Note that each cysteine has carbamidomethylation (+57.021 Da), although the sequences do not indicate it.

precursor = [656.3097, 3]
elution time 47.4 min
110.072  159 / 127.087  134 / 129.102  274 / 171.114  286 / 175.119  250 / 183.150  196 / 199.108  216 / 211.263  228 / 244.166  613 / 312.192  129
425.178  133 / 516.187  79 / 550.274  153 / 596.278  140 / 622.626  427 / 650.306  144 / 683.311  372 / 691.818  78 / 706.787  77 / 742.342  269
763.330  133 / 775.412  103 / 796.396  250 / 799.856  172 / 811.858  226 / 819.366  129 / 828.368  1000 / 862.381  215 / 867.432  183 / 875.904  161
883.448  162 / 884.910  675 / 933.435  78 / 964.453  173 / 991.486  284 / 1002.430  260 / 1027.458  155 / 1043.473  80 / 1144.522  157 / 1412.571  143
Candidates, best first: {"TPLGDTTHTCPRCPEPK": 0.99}
PTMs: only the fixed ones | Molecular formula: C81H131N25O28S2 | Calculated mass: 1965.9037 Da | Precursor error: +1.8 ppm | Intensity explained: 64% | Cleavages seen: 10 of 16 | Protein: Immunoglobulin heavy constant gamma 3 (IGHG3, P01860) | Residues: 102-118 | Protein's organism: Homo sapiens | Neutral mass: 1965.907 Da
Assigned peaks:
110.072  159 [imm(H)] / 127.087  134 [?] / 129.102  274 [y1-H2O] / 171.114  286 [a2] / 175.119  250 [?] / 183.150  196 [?] / 199.108  216 [b2] / 211.263  228 [?] / 244.166  613 [y2] / 312.192  129 [b3]
425.178  133 [?] / 516.187  79 [?] / 550.274  153 [?] / 596.278  140 [?] / 622.626  427 [y16³⁺] / 650.306  144 [precursor-H2O³⁺] / 683.311  372 [y11-NH3²⁺] / 691.818  78 [y11²⁺] / 706.787  77 [?] / 742.342  269 [y12²⁺]
763.330  133 [?] / 775.412  103 [?] / 796.396  250 [?] / 799.856  172 [y13²⁺] / 811.858  226 [?] / 819.366  129 [y14-H2O²⁺] / 828.368  1000 [y14²⁺] / 862.381  215 [b15²⁺] / 867.432  183 [?] / 875.904  161 [y15-H2O²⁺]
883.448  162 [y7] / 884.910  675 [y15²⁺] / 933.435  78 [y16²⁺] / 964.453  173 [?] / 991.486  284 [?] / 1002.430  260 [?] / 1027.458  155 [?] / 1043.473  80 [y8] / 1144.522  157 [y9] / 1412.571  143 [?]

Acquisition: Sampled organism(s): Homo sapiens. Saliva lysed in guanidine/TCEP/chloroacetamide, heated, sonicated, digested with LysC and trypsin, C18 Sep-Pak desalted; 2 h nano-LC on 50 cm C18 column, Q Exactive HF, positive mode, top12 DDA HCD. The sample: material: stimulated saliva; extract: LysC and trypsin digest; method: nano-LC C18 reversed phase, Q Exactive HF, top12 DDA HCD. Proteins were cut into peptides with trypsin. Fragmentation method: HCD.